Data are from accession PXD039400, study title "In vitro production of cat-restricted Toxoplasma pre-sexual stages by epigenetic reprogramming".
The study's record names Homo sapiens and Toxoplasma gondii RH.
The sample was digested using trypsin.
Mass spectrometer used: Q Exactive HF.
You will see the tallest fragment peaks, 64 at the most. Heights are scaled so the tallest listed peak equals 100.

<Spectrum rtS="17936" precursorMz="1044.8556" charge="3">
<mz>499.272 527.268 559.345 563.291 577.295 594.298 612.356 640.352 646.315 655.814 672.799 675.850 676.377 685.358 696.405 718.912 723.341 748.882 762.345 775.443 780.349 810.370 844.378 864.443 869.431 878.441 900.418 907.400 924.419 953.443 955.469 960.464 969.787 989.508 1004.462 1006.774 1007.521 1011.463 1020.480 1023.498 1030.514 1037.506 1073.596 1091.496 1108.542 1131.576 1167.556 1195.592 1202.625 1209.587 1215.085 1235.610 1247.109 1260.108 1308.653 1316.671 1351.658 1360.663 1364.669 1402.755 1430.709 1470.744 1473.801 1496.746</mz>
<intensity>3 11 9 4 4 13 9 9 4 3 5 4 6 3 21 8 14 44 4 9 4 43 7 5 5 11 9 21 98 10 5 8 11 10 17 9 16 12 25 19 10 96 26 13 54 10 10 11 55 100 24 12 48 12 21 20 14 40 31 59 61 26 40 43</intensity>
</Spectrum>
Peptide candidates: {"LPAMGGIPHDTYGM[Oxidation]TTASIETYIHGILEK": "high"}
Mods: oxidation on M14
Chemical formula: C139H218N34O44S2
Precursor mass error: +4.5 ppm
Backbone bonds with an ion: 10 of 28
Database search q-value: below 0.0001
Precursor neutral mass: 3131.545 Da
Marked peaks: 559.35 is y5 | 696.41 is y6 | 1073.60 is y9 | 1202.63 is y10 | 1402.76 is y12 | 1473.80 is y13 | 1247.11 is y22²⁺ | 1360.66 is y25²⁺ | 527.27 is b6 | 640.35 is b7 | 655.81 is b13²⁺ | 1351.66 is y25-H2O²⁺ | 1235.61 is b12-H2O | 900.42 is b18-H2O²⁺ | 499.27 is a6 | 612.36 is a7